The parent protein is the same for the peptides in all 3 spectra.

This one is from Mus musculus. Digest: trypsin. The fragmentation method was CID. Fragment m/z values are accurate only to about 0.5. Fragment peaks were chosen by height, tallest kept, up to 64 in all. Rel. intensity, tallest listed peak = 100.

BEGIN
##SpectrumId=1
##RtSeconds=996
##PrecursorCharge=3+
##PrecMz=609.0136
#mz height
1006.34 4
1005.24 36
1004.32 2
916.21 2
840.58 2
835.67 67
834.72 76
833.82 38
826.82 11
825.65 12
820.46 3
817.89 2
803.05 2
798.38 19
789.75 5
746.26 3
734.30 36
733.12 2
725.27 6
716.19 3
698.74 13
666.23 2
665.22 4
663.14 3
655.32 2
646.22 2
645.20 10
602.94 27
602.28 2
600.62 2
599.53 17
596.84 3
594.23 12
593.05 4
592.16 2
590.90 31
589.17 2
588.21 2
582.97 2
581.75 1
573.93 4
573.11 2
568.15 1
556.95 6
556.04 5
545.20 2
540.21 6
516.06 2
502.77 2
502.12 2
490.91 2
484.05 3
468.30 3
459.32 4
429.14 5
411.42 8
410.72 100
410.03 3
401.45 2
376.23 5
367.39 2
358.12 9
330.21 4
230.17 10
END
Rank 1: [+229.1629]-QASETGSDSK[+229.1629]K[+229.1629]
Confidence in the match: very strong, 99%
Identified fragments: 410.72 y3²⁺; 1005.24 b8; 734.30 y10²⁺; 590.90 y7²⁺; 602.94 precursor-H2O³⁺; 698.74 y9²⁺; 645.20 b4; 358.12 b1; 540.21 y6²⁺; 376.23 y1; 429.14 b2; 1006.34 b8+i; 330.21 a1; 468.30 y4²⁺; 746.26 b5; 820.46 y3; 655.32 y8²⁺; 516.06 b3

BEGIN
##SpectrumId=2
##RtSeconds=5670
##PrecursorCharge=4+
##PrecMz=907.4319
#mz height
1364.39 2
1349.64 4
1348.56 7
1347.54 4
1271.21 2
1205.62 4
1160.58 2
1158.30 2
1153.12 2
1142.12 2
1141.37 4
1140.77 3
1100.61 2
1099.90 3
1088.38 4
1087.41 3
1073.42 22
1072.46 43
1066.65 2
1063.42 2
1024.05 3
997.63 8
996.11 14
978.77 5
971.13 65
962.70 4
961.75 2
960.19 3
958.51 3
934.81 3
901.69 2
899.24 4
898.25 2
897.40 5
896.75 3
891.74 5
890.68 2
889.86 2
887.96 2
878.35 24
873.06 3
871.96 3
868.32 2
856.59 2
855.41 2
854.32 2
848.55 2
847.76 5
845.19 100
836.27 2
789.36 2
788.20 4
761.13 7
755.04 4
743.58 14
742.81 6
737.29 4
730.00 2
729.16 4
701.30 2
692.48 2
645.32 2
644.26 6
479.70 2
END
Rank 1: [+229.1629]-TTPDGSIGEMEHPENDLRPLPDVAMTGTC[+57.0215]TR
Confidence in the match: very strong, 99%
Identified fragments: 1072.46 y19²⁺; 996.11 y9; 644.26 b4; 897.40 y8; 1347.54 b11; 1087.41 b9; 1140.77 y20²⁺; 958.51 b8; 898.25 y8+i; 701.30 b5; 645.32 b4+i

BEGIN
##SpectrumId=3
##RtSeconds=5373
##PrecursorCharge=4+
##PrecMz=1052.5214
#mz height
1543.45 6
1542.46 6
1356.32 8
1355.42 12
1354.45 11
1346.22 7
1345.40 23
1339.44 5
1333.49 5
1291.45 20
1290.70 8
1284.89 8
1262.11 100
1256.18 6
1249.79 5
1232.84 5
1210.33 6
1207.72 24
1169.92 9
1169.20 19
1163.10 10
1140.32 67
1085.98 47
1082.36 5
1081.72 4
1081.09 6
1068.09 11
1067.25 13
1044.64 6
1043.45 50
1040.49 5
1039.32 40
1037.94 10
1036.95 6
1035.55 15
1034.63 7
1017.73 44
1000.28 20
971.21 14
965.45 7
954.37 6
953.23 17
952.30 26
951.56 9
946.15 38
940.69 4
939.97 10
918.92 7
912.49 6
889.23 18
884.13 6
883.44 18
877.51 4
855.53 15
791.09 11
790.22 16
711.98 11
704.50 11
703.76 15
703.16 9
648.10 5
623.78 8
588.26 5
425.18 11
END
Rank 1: [+229.1629]-K[+229.1629]HQVVQDLPPANTFVGTGDTTSTGSEQYSDYSYR
Confidence in the match: very strong, 99%
Identified fragments: 1140.32 b28³⁺; 1085.98 b27³⁺; 1017.73 b14²⁺; 1000.28 y18-H2O²⁺ or b25³⁺; 1169.20 b29³⁺; 889.23 b21³⁺; 790.22 y6; 703.76 b8²⁺; 855.53 b20³⁺; 1067.25 b15²⁺; 1354.45 y11; 425.18 y3; 1037.94 y19²⁺; 703.16 y5; 951.56 b4; 1290.70 b32³⁺; 1543.45 y13+i; 1542.46 y13; 1210.33 y9; 588.26 y4; 1333.49 b21²⁺

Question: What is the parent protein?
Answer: Protocadherin 1 (Pcdh1, F7BJK1).

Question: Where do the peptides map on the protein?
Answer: QASETGSDSKK (283-293), KHQVVQDLPPANTFVGTGDTTSTGSEQYSDYSYR (829-862), TTPDGSIGEMEHPENDLRPLPDVAMTGTCTR (931-961).

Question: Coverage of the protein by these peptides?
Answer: 76 of 1077 residues; coverage 7%.